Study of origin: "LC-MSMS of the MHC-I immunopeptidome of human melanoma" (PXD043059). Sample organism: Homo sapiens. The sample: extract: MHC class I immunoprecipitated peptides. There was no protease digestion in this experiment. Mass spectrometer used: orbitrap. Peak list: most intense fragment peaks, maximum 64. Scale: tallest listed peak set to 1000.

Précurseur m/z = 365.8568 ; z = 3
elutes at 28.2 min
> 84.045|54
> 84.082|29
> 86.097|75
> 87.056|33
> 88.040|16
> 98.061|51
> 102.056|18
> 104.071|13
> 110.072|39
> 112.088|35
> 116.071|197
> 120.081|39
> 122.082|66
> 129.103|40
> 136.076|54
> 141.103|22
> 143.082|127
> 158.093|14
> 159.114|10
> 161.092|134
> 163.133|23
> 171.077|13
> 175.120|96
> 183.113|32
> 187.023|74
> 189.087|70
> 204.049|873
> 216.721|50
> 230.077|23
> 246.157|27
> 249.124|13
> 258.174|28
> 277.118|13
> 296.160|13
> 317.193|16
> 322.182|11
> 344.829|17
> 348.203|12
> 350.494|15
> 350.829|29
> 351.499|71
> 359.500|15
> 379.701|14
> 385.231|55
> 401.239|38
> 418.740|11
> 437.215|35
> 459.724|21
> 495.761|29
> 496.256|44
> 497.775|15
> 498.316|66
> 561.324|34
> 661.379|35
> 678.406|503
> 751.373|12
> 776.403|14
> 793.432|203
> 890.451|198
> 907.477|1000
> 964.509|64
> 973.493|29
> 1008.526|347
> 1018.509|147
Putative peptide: STNDYIRAR (prob. 0.99)
Modifications: none; Mass error: +1.5 ppm; Backbone bonds with an ion: 7 of 8; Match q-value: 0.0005
Ion assignments:
* 907.477 = y7
* 678.406 = y5
* 1008.526 = y8
* 793.432 = y6
* 890.451 = y7-NH3
* 161.092 = a2
* 175.120 = y1
* 86.097 = imm L/I
* 189.087 = b2
* 498.316 = y4-NH3
* 385.231 = y3-NH3
* 136.076 = imm Y
* 496.256 = y8-NH3 2+
* 661.379 = y5-NH3
* 112.088 = imm R-NH3
* 87.056 = imm N
* 495.761 = y8-H2O 2+
* 258.174 = y4 2+
* 246.157 = y2
* 230.077 = ND internal
* 88.040 = imm D
* 158.093 = y1-NH3
* 776.403 = y6-NH3
* 171.077 = b2-H2O